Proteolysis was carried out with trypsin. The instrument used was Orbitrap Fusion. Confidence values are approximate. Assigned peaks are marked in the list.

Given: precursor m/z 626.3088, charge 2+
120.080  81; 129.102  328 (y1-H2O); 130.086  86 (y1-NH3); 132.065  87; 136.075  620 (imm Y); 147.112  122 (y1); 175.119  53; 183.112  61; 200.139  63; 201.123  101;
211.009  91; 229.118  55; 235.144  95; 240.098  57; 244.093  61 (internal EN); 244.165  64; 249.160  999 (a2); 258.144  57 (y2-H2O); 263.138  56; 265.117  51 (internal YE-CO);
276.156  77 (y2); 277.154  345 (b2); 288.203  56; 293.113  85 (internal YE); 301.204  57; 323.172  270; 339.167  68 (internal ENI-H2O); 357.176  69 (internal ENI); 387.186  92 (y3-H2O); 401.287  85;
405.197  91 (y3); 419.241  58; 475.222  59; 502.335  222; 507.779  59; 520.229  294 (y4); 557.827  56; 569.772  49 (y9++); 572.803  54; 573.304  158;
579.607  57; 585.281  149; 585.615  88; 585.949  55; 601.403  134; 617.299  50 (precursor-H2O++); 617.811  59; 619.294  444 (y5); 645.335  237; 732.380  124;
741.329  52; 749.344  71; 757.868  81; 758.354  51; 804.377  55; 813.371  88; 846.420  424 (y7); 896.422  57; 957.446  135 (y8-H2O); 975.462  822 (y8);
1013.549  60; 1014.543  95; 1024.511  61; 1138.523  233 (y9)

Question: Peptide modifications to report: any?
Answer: No modifications to list.

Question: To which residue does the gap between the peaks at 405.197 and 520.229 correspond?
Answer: Spacing 115.032 -> aspartate (D), residue mass 115.027.

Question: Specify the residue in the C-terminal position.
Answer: Lysine, K.

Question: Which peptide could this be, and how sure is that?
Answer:
#1 LYENIVDEEK, probability 99%

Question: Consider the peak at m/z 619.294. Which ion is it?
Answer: The ion at m/z 619.294 is y5, corresponding to the last 5 residues (VDEEK), charge 1+.